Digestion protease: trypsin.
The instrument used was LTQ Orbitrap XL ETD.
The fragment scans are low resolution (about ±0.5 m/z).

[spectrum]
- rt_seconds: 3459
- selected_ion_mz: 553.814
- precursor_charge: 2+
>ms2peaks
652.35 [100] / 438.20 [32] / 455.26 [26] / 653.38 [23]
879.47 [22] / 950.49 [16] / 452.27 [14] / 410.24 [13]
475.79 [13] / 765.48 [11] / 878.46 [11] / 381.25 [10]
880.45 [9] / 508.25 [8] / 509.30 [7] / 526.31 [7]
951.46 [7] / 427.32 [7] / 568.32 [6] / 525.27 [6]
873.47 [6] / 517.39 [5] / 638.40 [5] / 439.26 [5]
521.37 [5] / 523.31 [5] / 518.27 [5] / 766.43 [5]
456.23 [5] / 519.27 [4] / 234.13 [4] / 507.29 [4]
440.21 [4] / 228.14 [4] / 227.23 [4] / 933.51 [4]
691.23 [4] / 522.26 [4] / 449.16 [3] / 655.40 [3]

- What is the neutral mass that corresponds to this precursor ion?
  Taking the proton mass 1.00728 off the m/z and then multiplying by 2 gives 1105.613 Da.

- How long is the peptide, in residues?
  The peptide has 11 residues.

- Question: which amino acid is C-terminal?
  Lysine (K).

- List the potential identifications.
  GVANIISAFSK
Probability: 99%

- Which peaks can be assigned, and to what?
  228.14: b3, 234.13: y2, 381.25: y3, 427.32: a5, 438.20: b5-NH3, 439.26: b5-NH3+i, 452.27: y4, 455.26: b5, 456.23: b5+i, 475.79: y9²⁺, 521.37: y5-H2O, 525.27: y10²⁺, 568.32: b6, 638.40: b7-NH3, 652.35: y6, 653.38: y6+i, 655.40: b7, 765.48: y7, 766.43: y7+i, 873.47: b9, 879.47: y8, 880.45: y8+i, 933.51: y9-NH3, 950.49: y9, 951.46: y9+i

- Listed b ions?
  b3, b5, b6, b7 and b9.

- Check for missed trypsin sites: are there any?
  There are none.

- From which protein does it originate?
  RNA-editing substrate-binding complex 6 protein domain-containing protein (TCDM_07483, V5BEF0), residues 189 to 199.